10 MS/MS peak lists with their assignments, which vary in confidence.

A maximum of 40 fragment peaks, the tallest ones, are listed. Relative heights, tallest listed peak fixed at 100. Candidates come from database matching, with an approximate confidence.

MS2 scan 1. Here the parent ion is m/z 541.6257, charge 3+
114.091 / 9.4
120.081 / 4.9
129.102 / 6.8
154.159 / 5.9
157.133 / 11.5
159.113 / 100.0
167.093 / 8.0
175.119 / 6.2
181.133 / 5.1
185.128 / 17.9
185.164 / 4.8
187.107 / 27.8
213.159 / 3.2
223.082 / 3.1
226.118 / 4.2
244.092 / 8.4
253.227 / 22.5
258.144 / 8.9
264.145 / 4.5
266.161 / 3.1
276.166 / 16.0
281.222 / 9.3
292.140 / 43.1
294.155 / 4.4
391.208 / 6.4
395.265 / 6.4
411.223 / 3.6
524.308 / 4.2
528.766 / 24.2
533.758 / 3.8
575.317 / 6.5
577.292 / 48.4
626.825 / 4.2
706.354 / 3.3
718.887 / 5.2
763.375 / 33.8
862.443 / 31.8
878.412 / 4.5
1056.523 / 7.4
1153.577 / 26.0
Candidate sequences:
  SVALVPH(cam)VGMGLETR (likely)
Identified fragments:
* 157.133 = internal-AL-CO
* 159.113 = a2
* 175.119 = y1
* 185.128 = internal-AL
* 185.164 = internal-LV-CO
* 187.107 = b2
* 213.159 = internal-LV
* 258.144 = b3
* 264.145 = internal-PH(cam)-CO
* 266.161 = internal-H(cam)V-CO
* 276.166 = y2
* 292.140 = internal-PH(cam)
* 294.155 = internal-H(cam)V
* 391.208 = internal-VPH(cam)
* 528.766 = y9^2
* 575.317 = y5
* 577.292 = y10^2
* 626.825 = y11^2
* 706.354 = y6
* 718.887 = y13^2
* 763.375 = y7
* 862.443 = y8
* 1056.523 = y9
* 1153.577 = y10

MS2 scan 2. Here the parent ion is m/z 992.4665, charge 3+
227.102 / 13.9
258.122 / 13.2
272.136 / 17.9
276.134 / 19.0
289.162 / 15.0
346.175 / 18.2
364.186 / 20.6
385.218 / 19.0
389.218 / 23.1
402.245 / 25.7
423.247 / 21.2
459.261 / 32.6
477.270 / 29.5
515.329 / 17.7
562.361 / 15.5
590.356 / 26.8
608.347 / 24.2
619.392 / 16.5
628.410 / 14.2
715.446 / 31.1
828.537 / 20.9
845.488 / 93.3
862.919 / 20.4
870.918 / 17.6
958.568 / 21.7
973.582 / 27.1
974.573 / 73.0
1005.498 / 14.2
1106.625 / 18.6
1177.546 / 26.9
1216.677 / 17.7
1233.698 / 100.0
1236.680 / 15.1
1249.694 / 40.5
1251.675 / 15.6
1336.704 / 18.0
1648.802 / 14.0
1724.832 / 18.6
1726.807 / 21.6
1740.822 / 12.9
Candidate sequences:
  GILDYTEEEVVSTDFVGDTHSSIFDAK with an M+1 precursor (toss-up)
Identified fragments:
* 1005.498 = y9
* 1177.546 = y11
* 1726.807 = y16

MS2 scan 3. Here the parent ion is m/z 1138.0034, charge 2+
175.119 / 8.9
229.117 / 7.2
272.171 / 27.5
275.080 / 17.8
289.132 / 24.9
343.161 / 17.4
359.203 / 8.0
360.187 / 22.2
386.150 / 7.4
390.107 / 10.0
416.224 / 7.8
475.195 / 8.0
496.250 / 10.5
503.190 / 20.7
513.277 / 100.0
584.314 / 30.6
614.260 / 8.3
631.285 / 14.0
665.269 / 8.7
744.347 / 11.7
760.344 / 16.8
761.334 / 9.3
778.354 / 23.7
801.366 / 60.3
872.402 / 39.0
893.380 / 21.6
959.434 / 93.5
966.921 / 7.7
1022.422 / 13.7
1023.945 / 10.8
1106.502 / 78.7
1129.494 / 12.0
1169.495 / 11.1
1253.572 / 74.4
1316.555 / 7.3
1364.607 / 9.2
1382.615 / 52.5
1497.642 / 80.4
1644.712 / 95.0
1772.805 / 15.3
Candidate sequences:
  IN(deam)NC(cam)KFDEFFSAGC(cam)APGSPR (very likely)
Chemical formula: C98H143N27O32S2; Calculated monoisotopic mass: 2273.9834 Da; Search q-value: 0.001
Identified fragments:
* 175.119 = y1
* 229.117 = b2
* 272.171 = y2
* 275.080 = internal-NC(cam)
* 289.132 = internal-C(cam)K
* 343.161 = b3
* 359.203 = y3
* 386.150 = internal-GC(cam)AP
* 390.107 = internal-N(deam)NC(cam)
* 416.224 = y4
* 475.195 = a4
* 496.250 = y5-NH3
* 503.190 = b4
* 513.277 = y5
* 584.314 = y6
* 614.260 = b5-NH3
* 631.285 = b5
* 744.347 = y7
* 760.344 = b6-H2O
* 761.334 = b6-NH3
* 778.354 = b6
* 801.366 = y8
* 872.402 = y9
* 893.380 = b7
* 959.434 = y10
* 966.921 = y17^2
* 1022.422 = b8
* 1023.945 = y18^2
* 1106.502 = y11
* 1169.495 = b9
* 1253.572 = y12
* 1316.555 = b10
* 1364.607 = y13-H2O
* 1382.615 = y13
* 1497.642 = y14
* 1644.712 = y15
* 1772.805 = y16

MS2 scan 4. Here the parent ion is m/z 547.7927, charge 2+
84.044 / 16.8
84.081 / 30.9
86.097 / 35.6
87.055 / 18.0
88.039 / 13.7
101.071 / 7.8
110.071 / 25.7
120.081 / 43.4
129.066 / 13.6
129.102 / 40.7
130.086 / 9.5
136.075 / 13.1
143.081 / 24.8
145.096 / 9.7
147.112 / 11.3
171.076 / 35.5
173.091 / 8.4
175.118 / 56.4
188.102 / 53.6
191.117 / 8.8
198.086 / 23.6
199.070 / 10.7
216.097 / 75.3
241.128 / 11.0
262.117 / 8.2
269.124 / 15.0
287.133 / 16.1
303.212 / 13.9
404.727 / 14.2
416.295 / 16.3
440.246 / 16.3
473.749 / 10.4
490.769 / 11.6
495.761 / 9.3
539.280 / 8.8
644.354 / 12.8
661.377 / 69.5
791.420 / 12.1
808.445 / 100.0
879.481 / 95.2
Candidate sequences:
  NTAFNMLKR (likely)
Identified fragments:
* 84.081 = imm K-NH3
* 86.097 = imm L/I
* 87.055 = a1
* 120.081 = imm F
* 145.096 = internal-TA-CO
* 173.091 = internal-TA
* 175.118 = y1
* 188.102 = a2
* 198.086 = b2-H2O
* 199.070 = b2-NH3
* 216.097 = b2
* 262.117 = internal-FN
* 269.124 = b3-H2O
* 287.133 = b3
* 303.212 = y2
* 404.727 = y6^2
* 416.295 = y3
* 440.246 = y7^2
* 490.769 = y8^2
* 539.280 = precursor-NH3^2
* 644.354 = y5-NH3
* 661.377 = y5
* 791.420 = y6-NH3
* 808.445 = y6
* 879.481 = y7

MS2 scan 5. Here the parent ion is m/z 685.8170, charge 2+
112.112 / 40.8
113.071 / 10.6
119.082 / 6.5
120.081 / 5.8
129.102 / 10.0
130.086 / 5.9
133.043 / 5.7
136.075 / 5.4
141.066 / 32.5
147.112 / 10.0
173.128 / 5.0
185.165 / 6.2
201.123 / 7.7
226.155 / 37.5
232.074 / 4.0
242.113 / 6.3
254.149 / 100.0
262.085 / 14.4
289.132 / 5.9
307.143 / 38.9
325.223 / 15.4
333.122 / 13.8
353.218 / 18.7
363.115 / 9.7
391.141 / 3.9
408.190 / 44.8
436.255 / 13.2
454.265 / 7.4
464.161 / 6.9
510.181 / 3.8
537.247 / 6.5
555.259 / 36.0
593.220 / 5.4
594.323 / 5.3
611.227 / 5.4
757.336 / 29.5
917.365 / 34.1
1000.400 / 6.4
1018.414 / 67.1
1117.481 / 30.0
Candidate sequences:
  (+26)-GGIVTC(cam)AMFTC(cam)K (very likely)
Calculated monoisotopic mass: 1369.6193 Da; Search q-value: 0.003
Identified fragments:
* 113.071 = a2
* 120.081 = imm F
* 129.102 = y1-H2O
* 130.086 = y1-NH3
* 133.043 = imm C(cam)
* 141.066 = b2
* 147.112 = y1
* 173.128 = internal-VT-CO
* 201.123 = internal-VT
* 226.155 = a3
* 232.074 = internal-C(cam)A
* 254.149 = b3
* 262.085 = internal-TC(cam)
* 289.132 = y2-H2O
* 307.143 = y2
* 325.223 = a4
* 333.122 = internal-TC(cam)A
* 353.218 = b4
* 363.115 = internal-C(cam)AM
* 408.190 = y3
* 436.255 = b5-H2O
* 454.265 = b5
* 464.161 = internal-TC(cam)AM
* 510.181 = internal-C(cam)AMF
* 537.247 = y4-H2O
* 555.259 = y4
* 757.336 = y6
* 917.365 = y7
* 1000.400 = y8-H2O
* 1018.414 = y8
* 1117.481 = y9

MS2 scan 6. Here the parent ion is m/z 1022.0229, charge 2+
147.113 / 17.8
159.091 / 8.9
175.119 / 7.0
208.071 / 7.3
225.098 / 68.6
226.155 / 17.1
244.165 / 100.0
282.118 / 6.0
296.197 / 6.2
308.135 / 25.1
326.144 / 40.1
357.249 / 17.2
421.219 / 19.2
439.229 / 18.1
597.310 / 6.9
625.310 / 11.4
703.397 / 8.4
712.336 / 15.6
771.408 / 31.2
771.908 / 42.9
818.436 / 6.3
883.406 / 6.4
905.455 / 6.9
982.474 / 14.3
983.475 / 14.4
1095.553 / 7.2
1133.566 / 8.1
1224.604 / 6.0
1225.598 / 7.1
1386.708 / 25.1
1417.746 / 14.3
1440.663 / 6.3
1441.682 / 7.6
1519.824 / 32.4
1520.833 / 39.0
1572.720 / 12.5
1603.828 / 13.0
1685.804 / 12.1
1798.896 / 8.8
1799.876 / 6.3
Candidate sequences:
  SHTLWSNGVLESDM(ox)IIPK (toss-up)
  SHTLWSNGVLESEM(ox)VIPK (long shot)
  SHTLWSNGVLESEMIIPK with an M+2 precursor (long shot)
The fragments do not clearly separate these candidates.
Identified fragments for the first candidate:
* 147.113 = y1
* 159.091 = imm W
* 225.098 = b2
* 226.155 = y2-H2O
* 244.165 = y2
* 308.135 = b3-H2O
* 326.144 = b3
* 357.249 = y3
* 421.219 = b4-H2O
* 439.229 = b4
* 597.310 = a5
* 625.310 = b5
* 712.336 = b6
* 883.406 = b8
* 982.474 = b9
* 983.475 = b9+i
* 1095.553 = b10
* 1224.604 = b11
* 1225.598 = b11+i
* 1799.876 = b16

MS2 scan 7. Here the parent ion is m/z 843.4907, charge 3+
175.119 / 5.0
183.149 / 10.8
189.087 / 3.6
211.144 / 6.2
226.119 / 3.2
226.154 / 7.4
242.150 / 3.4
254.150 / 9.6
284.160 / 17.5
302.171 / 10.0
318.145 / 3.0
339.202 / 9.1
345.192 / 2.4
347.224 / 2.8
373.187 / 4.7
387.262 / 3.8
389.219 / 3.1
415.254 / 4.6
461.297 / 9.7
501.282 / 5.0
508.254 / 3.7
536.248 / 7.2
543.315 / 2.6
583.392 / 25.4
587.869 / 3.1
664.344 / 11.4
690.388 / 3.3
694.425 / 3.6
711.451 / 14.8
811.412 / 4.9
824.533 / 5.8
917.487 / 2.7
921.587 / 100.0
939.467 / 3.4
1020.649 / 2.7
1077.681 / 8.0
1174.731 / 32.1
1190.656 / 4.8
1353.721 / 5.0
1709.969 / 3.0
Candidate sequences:
  TSLIQFKPGAFYPGVPIQPVLVR with an M+1 precursor (near certain)
Chemical formula: C122H191N29O29; Calculated monoisotopic mass: 2526.4363 Da; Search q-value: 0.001
Identified fragments:
* 175.119 = y1
* 183.149 = internal-PI-CO
* 189.087 = b2
* 211.144 = internal-PI
* 226.119 = internal-QP
* 226.154 = internal-KP
* 242.150 = internal-IQ
* 254.150 = internal-PGV
* 284.160 = b3-H2O
* 302.171 = b3
* 318.145 = internal-YPG
* 339.202 = internal-PIQ
* 373.187 = internal-PGAF
* 387.262 = a4
* 389.219 = internal-IQF
* 415.254 = b4
* 461.297 = y8^2
* 501.282 = internal-QFKP
* 536.248 = internal-PGAFY
* 543.315 = b5
* 583.392 = y5
* 587.869 = y11^2
* 690.388 = b6
* 694.425 = y6-NH3
* 711.451 = y6
* 824.533 = y7
* 921.587 = y8
* 1020.649 = y9
* 1077.681 = y10
* 1174.731 = y11
* 1190.656 = b11
* 1353.721 = b12
* 1709.969 = y16

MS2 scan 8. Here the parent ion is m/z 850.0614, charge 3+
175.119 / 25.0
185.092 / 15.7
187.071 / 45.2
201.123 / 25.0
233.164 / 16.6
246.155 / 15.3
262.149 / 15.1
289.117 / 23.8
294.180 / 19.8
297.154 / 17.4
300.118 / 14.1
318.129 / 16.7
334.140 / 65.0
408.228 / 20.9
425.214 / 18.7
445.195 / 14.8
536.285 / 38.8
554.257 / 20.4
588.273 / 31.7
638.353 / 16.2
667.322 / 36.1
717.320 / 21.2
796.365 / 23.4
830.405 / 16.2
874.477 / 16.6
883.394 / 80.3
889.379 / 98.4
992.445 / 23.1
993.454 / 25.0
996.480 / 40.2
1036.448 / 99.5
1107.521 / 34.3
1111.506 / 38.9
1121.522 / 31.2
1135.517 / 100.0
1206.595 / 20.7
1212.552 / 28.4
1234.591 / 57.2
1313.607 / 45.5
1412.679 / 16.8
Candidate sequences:
  TRTNDWDFVVTTDISEMGANFK with an M+1 precursor (very likely)
Chemical formula: C111H167N29O38S; Calculated monoisotopic mass: 2546.1748 Da; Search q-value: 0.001
Identified fragments:
* 201.123 = internal-VT
* 294.180 = y2
* 300.118 = internal-TTD-H2O
* 318.129 = internal-TTD
* 408.228 = y3
* 445.195 = b7^2
* 536.285 = y5
* 588.273 = b5
* 667.322 = y6
* 796.365 = y7
* 883.394 = y8
* 889.379 = b7
* 996.480 = y9
* 1036.448 = b8
* 1107.521 = a9
* 1111.506 = y10
* 1135.517 = b9
* 1206.595 = a10
* 1212.552 = y11
* 1234.591 = b10
* 1313.607 = y12
* 1412.679 = y13

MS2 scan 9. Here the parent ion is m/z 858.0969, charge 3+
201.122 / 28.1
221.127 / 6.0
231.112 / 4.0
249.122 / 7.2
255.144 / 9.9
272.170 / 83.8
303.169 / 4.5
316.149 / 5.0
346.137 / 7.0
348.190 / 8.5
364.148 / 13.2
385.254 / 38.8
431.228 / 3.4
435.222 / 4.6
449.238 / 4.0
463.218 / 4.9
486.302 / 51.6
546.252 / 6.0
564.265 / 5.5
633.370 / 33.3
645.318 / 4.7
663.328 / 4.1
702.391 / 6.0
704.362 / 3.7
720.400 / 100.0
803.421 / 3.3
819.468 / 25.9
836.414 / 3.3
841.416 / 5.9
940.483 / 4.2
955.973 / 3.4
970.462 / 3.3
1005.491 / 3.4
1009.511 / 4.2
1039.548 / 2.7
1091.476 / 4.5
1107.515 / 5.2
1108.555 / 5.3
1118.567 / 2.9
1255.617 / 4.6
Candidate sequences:
  SLFTDVVAEKDLFHC(triox)VSFTLPR (very likely)
Chemical formula: C116H178N28O36S; Calculated monoisotopic mass: 2571.2679 Da; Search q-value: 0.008
Identified fragments:
* 201.122 = b2
* 221.127 = internal-FT-CO
* 231.112 = internal-FT-H2O
* 249.122 = internal-FT
* 255.144 = y2-NH3
* 272.170 = y2
* 316.149 = internal-TDV
* 346.137 = internal-FTD-H2O
* 348.190 = b3
* 364.148 = internal-FTD
* 385.254 = y3
* 431.228 = b4-H2O
* 435.222 = internal-VSFT
* 449.238 = b4
* 463.218 = internal-FTDV
* 486.302 = y4
* 546.252 = b5-H2O
* 564.265 = b5
* 633.370 = y5
* 645.318 = b6-H2O
* 663.328 = b6
* 702.391 = y6-H2O
* 720.400 = y6
* 819.468 = y7
* 970.462 = y8
* 1107.515 = y9

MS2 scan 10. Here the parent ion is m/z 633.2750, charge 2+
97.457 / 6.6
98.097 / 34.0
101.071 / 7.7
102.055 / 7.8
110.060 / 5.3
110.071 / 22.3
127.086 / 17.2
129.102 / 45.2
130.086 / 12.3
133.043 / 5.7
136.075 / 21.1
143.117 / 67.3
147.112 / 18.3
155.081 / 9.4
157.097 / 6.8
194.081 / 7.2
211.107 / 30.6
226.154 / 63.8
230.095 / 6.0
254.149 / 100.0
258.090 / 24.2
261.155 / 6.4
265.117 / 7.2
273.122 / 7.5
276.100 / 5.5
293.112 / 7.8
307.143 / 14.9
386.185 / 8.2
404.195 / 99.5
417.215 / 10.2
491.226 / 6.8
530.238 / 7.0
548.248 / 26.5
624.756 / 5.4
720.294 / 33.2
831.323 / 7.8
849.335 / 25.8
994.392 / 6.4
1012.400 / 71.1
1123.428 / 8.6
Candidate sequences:
  (+26)-VQYEGDGSPC(cam)K (very likely)
Calculated monoisotopic mass: 1264.5394 Da; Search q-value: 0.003
Identified fragments:
* 98.097 = a1
* 101.071 = imm Q
* 102.055 = imm E
* 129.102 = y1-H2O
* 130.086 = y1-NH3
* 133.043 = imm C(cam)
* 136.075 = imm Y
* 147.112 = y1
* 226.154 = a2
* 230.095 = internal-PC(cam)-CO
* 254.149 = b2
* 258.090 = internal-PC(cam)
* 265.117 = internal-YE-CO
* 293.112 = internal-YE
* 307.143 = y2
* 386.185 = y3-H2O
* 404.195 = y3
* 417.215 = b3
* 491.226 = y4
* 530.238 = y5-H2O
* 548.248 = y5
* 624.756 = precursor-NH3^2
* 720.294 = y7
* 831.323 = y8-H2O
* 849.335 = y8
* 994.392 = y9-H2O
* 1012.400 = y9
* 1123.428 = y10-NH3

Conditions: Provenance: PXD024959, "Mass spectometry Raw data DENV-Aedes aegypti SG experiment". Species listed for the study: Aedes aegypti and Dengue virus. The study looks for Aedes aegypti salivary gland proteins that bind dengue virus particles. Sucrose-purified DENV2 virions were incubated with or without salivary gland extract, re-purified on a sucrose gradient and analysed by LC-MS/MS in three biological replicates. Candidate binders were then tested by RNAi in cells and mosquitoes. The peptides come from proteins digested with trypsin.